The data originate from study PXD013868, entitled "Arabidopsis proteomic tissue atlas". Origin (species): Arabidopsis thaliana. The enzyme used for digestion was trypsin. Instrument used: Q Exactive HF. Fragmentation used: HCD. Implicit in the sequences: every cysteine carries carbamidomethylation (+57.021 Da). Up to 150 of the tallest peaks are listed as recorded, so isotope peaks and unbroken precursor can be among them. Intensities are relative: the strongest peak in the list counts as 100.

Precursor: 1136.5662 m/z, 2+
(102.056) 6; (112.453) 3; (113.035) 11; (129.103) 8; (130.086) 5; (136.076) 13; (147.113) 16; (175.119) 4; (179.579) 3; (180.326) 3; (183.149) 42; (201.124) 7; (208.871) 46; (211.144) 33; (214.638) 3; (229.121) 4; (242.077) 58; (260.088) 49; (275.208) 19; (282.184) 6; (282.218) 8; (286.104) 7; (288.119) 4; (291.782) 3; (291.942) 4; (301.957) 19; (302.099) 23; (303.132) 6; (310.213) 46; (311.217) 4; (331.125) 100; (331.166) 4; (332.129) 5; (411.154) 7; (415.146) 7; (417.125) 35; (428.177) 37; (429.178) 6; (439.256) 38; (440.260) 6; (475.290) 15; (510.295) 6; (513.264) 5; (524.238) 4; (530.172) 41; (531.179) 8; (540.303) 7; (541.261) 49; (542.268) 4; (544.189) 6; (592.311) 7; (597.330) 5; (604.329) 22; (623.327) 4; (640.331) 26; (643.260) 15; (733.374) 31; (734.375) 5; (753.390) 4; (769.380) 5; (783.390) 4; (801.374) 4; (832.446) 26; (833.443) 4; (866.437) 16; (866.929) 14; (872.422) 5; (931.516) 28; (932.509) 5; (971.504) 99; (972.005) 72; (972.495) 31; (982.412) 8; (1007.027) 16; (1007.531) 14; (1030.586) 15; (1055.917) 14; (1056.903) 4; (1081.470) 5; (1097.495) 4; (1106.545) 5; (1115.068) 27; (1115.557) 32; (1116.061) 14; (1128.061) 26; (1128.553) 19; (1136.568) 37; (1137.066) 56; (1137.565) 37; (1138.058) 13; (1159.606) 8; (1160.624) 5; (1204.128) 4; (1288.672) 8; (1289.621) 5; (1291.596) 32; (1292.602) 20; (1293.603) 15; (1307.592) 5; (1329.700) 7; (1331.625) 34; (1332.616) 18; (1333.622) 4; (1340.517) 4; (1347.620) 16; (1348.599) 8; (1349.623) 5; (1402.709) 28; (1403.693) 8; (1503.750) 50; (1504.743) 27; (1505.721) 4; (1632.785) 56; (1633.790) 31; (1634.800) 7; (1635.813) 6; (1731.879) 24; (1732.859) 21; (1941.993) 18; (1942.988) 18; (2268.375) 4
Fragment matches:
147.113  y1
275.208  y2
475.290  y4
604.329  y5
733.374  y6
832.446  y7
931.516  y8
1030.586  y9
1159.606  y10
1288.672  y11
1402.709  y12
1503.750  y13
1632.785  y14
1731.879  y15
866.437  y15++
1941.993  y17
971.504  y17++
1007.027  y18++
260.088  b2
331.125  b3
428.177  b4
541.261  b5
640.331  b6
769.380  b7
129.103  y1-H2O
130.086  y1-NH3
242.077  b2-H2O
303.132  a3
513.264  a5
1128.061  parent-NH3++
1136.568  parent++
183.149  internal PI-CO
211.144  internal PI
282.184  internal API
310.213  internal PIV
439.256  internal PIVE
540.303  internal PIVET
102.056  immonium E
311.217  internal PIV M+1
332.129  b3 M+1
429.178  b4 M+1
440.260  internal PIVE M+1
542.268  b5 M+1
734.375  y6 M+1
833.443  y7 M+1
972.005  y17++ M+1
1007.531  y18++ M+1
1128.553  parent-NH3++ M+1
1137.066  parent++ M+1
1137.565  parent++ M+2
1138.058  parent++ M+3
1504.743  y13 M+1
1633.790  y14 M+1
1634.800  y14 M+2
1635.813  y14 M+3
1942.988  y17 M+1
Putative peptide: [Carbamyl]-SEAPIVETNEEVVVEEAEKK (prob. 90%)
Calculated monoisotopic mass: 2271.1118 Da; Mass error: +2.7 ppm; Share of listed intensity explained: 66%; Cleavages seen: 17 of 19; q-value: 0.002; From protein: Cytosolic calcium-binding protein 2 (CCaP2, O65370); Protein positions: 49-68; Taxon: Arabidopsis thaliana; Precursor neutral mass: 2271.118 Da